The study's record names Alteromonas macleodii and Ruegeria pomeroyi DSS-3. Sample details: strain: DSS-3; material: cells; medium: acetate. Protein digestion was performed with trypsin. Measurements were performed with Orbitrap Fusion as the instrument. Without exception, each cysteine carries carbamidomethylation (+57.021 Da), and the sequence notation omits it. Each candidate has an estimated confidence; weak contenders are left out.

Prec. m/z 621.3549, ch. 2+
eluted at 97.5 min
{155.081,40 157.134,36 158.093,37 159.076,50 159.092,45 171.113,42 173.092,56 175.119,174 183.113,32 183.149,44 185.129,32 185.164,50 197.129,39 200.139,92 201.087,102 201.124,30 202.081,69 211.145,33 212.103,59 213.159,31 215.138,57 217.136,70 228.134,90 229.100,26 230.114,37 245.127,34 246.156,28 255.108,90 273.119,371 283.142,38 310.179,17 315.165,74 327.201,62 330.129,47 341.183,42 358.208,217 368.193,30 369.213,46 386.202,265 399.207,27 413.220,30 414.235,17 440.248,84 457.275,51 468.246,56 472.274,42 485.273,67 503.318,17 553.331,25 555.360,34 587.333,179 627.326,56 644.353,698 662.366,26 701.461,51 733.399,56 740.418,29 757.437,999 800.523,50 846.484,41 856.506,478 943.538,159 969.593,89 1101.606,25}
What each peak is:
  757.437 y7
  644.353 y6
  856.506 y8
  273.119 b3
  386.202 b4
  358.208 a4
  587.333 y5
  175.119 y1
  200.139 internal NL-CO
  228.134 internal NL
  255.108 b3-H2O
  969.593 y9
  315.165 internal SNL
  202.081 internal SN
  485.273 b5
  327.201 internal NLV
  468.246 b5-NH3
  627.326 y6-NH3
  457.275 a5
  159.076 b2
  185.164 internal LV-CO
  171.113 internal LG
  155.081 internal GP
  158.093 y1-NH3
  157.134 internal LA-CO
  245.127 a3
  185.129 internal LA
  213.159 internal LV
  368.193 b4-H2O
  413.220 internal PMLA
  740.418 y7-NH3
  246.156 y2
  399.207 internal LGPM
  229.100 internal PM
  414.235 internal SNLV
Peptide call: ASNLVLGPMLAR (prob. 0.99)
Modified residues: none
Elemental formula: C54H96N16O15S
Theoretical neutral mass: 1240.6962 Da
Mass error: -0.7 ppm
Share of listed intensity explained: 77%
Bonds covered: 8 of 11
Protein's organism: Ruegeria pomeroyi
Precursor neutral mass: 1240.695 Da
Order not shown by the fragments: A1-S2, P8-L10